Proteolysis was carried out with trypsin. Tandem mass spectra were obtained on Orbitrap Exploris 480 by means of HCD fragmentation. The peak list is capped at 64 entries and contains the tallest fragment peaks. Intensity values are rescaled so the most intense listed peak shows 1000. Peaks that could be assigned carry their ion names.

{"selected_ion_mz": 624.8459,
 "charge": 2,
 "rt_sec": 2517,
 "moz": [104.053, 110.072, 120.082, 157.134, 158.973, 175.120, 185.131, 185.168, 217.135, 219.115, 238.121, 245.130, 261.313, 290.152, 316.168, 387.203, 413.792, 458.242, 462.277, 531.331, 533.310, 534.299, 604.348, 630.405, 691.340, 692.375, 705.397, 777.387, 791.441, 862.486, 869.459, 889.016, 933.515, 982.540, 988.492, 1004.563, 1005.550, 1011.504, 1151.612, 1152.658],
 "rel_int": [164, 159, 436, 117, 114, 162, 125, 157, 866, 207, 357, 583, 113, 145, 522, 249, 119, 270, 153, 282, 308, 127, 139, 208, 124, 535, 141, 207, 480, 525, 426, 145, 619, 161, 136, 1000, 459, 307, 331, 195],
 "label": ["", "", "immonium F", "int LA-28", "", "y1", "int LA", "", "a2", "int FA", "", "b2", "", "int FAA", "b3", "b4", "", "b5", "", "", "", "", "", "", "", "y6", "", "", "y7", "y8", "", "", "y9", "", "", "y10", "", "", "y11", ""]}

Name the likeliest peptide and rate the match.
PFAAAVFADLAR, almost certain

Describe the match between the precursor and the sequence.
That is an error of +8.8 ppm, since the calculated m/z is 624.8404.

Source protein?
Hydroxyethylthiazole kinase (thiM, A0A4P6HJC5, Solidesulfovibrio carbinolicus), residues 2 to 13.

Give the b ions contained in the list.
b2, b3, b4 and b5.